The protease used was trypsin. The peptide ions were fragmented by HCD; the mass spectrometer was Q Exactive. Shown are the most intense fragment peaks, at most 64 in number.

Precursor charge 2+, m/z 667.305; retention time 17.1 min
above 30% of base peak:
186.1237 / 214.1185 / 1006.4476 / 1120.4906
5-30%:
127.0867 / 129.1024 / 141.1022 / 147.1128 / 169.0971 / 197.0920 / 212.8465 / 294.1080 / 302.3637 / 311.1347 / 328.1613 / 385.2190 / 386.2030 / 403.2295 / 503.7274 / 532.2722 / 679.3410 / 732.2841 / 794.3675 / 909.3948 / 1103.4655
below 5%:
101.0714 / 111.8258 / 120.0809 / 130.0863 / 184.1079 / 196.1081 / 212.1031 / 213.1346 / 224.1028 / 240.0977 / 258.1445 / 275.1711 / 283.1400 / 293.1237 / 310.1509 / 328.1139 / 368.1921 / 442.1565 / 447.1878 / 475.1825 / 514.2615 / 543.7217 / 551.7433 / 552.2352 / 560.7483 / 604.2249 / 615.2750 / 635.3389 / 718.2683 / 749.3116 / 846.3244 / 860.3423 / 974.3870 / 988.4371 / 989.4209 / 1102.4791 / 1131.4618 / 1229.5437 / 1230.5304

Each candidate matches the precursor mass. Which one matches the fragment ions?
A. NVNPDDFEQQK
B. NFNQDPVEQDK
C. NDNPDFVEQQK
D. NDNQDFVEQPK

A

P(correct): 99%
Peak identities: imm(Q) at 101.0714, imm(F) at 120.0809, y1-H2O at 129.1024, y1-NH3 at 130.0863, y1 at 147.1128, internal-NP-CO at 184.1079, a2 at 186.1237, b2-H2O at 196.1081, b2-NH3 at 197.0920, internal-NP at 212.1031, b2 at 214.1185, y2-NH3 at 258.1445, y2 at 275.1711, b3-H2O at 310.1509, b3-NH3 at 311.1347, internal-PDD at 328.1139, b3 at 328.1613, y3-H2O at 385.2190, y3-NH3 at 386.2030, y3 at 403.2295, internal-NPDD at 442.1565, internal-PDDF at 475.1825, y8 2+ at 503.7274, y4-H2O at 514.2615, y4 at 532.2722, y9-H2O 2+ at 551.7433, y9-NH3 2+ at 552.2352, y9 2+ at 560.7483, internal-PDDFE at 604.2249, y5 at 679.3410, internal-PDDFEQ at 732.2841, y6 at 794.3675, y7 at 909.3948, y8-H2O at 988.4371, y8-NH3 at 989.4209, y8 at 1006.4476, y9-H2O at 1102.4791, y9-NH3 at 1103.4655, y9 at 1120.4906